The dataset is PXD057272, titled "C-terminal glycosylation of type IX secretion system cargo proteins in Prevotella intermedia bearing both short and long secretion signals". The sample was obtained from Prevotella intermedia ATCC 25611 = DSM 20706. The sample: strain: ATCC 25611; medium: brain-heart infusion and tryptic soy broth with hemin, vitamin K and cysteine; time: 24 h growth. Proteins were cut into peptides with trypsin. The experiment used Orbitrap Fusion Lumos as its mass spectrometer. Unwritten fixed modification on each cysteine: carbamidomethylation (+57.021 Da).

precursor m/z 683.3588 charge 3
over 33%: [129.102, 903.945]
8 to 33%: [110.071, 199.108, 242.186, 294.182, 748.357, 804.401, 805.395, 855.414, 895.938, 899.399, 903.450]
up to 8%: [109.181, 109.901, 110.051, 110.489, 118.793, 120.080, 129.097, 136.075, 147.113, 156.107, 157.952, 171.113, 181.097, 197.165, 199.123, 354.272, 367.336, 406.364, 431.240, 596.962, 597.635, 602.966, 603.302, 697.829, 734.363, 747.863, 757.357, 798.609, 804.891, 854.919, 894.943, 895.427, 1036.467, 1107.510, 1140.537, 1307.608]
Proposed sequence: IKPTITSSLAHHESN[Deamidated]HFK (good, 95%)
Mods: deamidation on N15
Elemental formula: C91H142N26O28
Calculated mass: 2047.0487 Da
Mass error: +2.9 ppm
Matched intensity: 64%
Fragment annotation: 147.113: y1; 294.182: y2; 431.240: y3; 899.399: y7; 1036.467: y8; 1107.510: y9; 1307.608: y11; 697.829: y12^2; 748.357: y13^2; 804.891: y14^2; 855.414: y15^2; 903.945: y16^2; 602.966: y16^3; 242.186: b2; 129.102: y1-18; 894.943: y16-18^2; 895.427: y16-17^2; 110.071: immonium H; 120.080: immonium F; 603.302: y16^3 iso1; 805.395: y14^2 iso1